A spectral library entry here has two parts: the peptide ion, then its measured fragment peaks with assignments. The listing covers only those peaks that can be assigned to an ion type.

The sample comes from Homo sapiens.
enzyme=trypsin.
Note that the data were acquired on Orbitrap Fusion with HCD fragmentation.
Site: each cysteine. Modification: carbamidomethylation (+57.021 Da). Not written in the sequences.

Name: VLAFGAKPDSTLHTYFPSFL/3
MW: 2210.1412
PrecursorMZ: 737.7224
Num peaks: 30
120.081 100 immonium F
132.102 20 y1
136.076 7 immonium Y
167.082 5 internal PS-H2O
185.092 5 internal PS
185.165 20 a2
213.160 20 b2
265.118 4 internal TY
276.135 5 internal AFG
279.171 25 y2
284.197 16 b3
314.149 6 internal FPS-H2O
332.160 4 internal FPS
347.171 5 internal AFGA
463.256 8 y4
559.324 6 b6
651.314 6 internal PDSTLH
669.367 17 b13²⁺
710.884 29 b14-H2O²⁺
719.889 29 b14²⁺
792.417 18 b15-H2O²⁺
792.917 20 b15-H2O²⁺+i
801.421 15 b15²⁺
866.446 5 b16-NH3²⁺
874.957 18 b16²⁺
875.456 22 b16²⁺+i
899.505 4 b9
957.998 7 b18-H2O²⁺
958.495 11 b18-H2O²⁺+i
1200.665 14 b12
Chance of being right: 0.99

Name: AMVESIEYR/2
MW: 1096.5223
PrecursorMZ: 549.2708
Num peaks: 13
136.075 11 immonium Y
175.090 55 a2
175.118 26 y1
201.123 25 internal SI
203.085 36 b2
229.118 11 internal VE
338.183 22 y2
467.227 10 y3
580.310 12 y4
667.342 75 y5
778.372 12 y6-H2O
796.385 100 y6
895.452 87 y7
Chance of being right: 0.99

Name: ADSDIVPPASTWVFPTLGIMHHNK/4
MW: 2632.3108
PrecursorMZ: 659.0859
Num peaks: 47
120.081 47 immonium F
159.076 13 a2
159.091 41 immonium W
171.113 12 internal LG
181.096 8 internal PT-H2O
187.071 34 b2
199.107 9 internal PT
258.161 13 internal WV-CO
261.155 13 y2
266.150 26 internal PPA
274.104 10 b3
286.153 10 internal WV
288.133 11 internal TW
294.181 9 internal VPP
316.151 20 internal SDI
318.095 14 internal DSD
353.182 18 internal PPAS
371.120 24 b4-H2O
389.130 42 b4
398.215 29 y3
431.178 9 internal DSDI
474.222 21 a5
484.201 11 b5-H2O
502.214 35 b5
525.780 9 y9²⁺
535.275 29 y4
565.304 12 y10-H2O²⁺
565.793 11 y10-NH3²⁺
574.307 76 y10²⁺
583.271 11 b6-H2O
601.283 22 b6
640.310 23 internal PPASTW
647.842 36 y11²⁺
666.315 31 y5
697.373 9 y12²⁺
711.381 9 y19³⁺
779.397 12 y6
790.412 9 y13²⁺
836.420 77 y7
949.508 30 y8
1017.024 16 y18²⁺
1017.530 21 y18²⁺+i
1050.552 28 y9
1129.602 9 y10-H2O
1130.586 11 y10-NH3
1147.607 100 y10
1294.672 27 y11
Chance of being right: 0.99

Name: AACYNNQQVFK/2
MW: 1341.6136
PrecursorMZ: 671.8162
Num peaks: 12
120.081 27 immonium F
129.102 52 y1-H2O
133.043 81 immonium C(cam)
136.076 41 immonium Y
143.081 38 b2
147.112 64 y1
294.180 69 y2
303.112 52 b3
763.411 58 y6
877.457 100 y7
1040.511 81 y8
1200.543 31 y9
Chance of being right: 0.99